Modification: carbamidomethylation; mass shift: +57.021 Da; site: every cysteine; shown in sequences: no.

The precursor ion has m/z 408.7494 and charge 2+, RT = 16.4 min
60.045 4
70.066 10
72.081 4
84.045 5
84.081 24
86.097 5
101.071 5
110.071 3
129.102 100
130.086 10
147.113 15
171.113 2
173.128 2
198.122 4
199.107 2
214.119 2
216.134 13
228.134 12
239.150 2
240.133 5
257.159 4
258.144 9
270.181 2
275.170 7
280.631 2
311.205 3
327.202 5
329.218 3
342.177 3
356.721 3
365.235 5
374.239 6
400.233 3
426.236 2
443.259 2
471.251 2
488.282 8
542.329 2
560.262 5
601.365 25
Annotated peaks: 147.113 -> y1 +K; 275.170 -> y2 +Q; 374.239 -> y3 +V; 488.282 -> y4 +N; 601.365 -> y5 +L; 365.235 -> y6²⁺ +K; 216.134 -> b2 +SK; 329.218 -> b3 +L; 443.259 -> b4 +N; 542.329 -> b5 +V; 129.102 -> y1-H2O; 130.086 -> y1-NH3; 257.159 -> y2-H2O; 258.144 -> y2-NH3; 471.251 -> y4-NH3; 356.721 -> y6-NH3²⁺; 198.122 -> b2-H2O; 199.107 -> b2-NH3; 311.205 -> b3-H2O; 426.236 -> b4-NH3; 60.045 -> a1; 400.233 -> parent-NH3²⁺; 214.119 -> int. NV; 228.134 -> int. LN; 327.202 -> int. LNV; 342.177 -> int. NVQ; 72.081 -> immonium V; 84.045 -> immonium Q-NH3; 84.081 -> immonium K-NH3; 86.097 -> immonium L/I; 101.071 -> immonium Q
Rank 1: SKLNVQK, 0.99
Mods: none
Elemental formula: C35H65N11O11
Backbone bonds with an ion: 6 of 6
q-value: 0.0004
Neutral mass: 815.484 Da
Cleavage: one end was not made by the enzyme

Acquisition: The proteins had been digested by trypsin. Precursors were fragmented using HCD; instrument: Q Exactive.